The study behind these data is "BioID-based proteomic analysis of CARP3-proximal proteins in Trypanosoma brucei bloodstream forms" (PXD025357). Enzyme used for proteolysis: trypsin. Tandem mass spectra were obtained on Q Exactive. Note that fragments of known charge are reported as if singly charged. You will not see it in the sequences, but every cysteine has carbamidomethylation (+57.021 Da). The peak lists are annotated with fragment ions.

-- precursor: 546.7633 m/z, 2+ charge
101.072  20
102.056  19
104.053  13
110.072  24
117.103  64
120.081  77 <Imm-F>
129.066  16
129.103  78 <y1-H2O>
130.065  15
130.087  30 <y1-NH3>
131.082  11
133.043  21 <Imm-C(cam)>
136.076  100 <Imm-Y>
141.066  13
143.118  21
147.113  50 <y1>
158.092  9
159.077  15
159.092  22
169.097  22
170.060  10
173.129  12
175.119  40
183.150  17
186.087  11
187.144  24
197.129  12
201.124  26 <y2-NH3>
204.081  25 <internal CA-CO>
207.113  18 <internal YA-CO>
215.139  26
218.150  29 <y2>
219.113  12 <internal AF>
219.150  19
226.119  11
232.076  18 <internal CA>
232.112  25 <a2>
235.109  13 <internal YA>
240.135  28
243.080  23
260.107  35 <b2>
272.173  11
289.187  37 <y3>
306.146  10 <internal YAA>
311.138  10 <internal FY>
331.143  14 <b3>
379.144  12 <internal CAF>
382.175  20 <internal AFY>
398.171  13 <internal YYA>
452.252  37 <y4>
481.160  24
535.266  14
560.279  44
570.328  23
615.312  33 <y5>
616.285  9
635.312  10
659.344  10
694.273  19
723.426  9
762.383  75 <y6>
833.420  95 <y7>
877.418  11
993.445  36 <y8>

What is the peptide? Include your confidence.
VCAFYYAAK
Probability correct: 0.99

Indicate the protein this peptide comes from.
Intraflagellar transport protein 56 homolog (PIFTC3, Q57ZL2), residues 476 to 484.

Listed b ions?
b2 and b3.